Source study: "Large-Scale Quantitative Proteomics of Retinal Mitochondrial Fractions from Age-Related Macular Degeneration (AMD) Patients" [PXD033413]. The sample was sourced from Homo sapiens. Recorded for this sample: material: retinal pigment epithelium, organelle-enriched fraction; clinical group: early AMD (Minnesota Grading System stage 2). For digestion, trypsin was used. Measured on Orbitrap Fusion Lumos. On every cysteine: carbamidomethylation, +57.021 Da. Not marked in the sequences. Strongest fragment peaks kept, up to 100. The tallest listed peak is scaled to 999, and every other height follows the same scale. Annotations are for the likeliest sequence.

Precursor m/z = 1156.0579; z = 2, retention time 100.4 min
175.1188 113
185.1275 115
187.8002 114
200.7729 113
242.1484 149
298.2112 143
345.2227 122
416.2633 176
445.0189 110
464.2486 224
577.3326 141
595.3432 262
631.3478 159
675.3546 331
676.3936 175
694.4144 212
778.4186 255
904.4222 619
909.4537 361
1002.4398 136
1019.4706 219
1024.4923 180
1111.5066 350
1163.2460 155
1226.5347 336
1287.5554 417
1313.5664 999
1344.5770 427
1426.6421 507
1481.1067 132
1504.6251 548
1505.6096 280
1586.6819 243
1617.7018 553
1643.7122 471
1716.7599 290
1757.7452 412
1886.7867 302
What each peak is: 175.1188 (y1 +R), 675.3546 (y6), 904.4222 (y9 +GGD), 1019.4706 (y10 +N[+0.9840]), 1287.5554 (y13 +PGN), 1344.5770 (y14 +G), 1504.6251 (y15 +C), 1617.7018 (y16 +I), 1716.7599 (y17 +V), 595.3432 (b6), 694.4144 (b7 +V), 1002.4398 (y10-17), 464.2486 (b5-18), 577.3326 (b6-18), 676.3936 (b7-18)
Peptide call: SPPTVLVICGPGNN[+0.9840]GGDGLVCAR [probable, 85%]
Modifications: deamidation on N14 | Formula: C96H159N29O33S2 | Explained intensity: 43% | Taxon: Homo sapiens | Neutral mass: 2310.101 Da | Order not shown by the fragments: S1-L6, P11-N13, G15-D17, G18-A22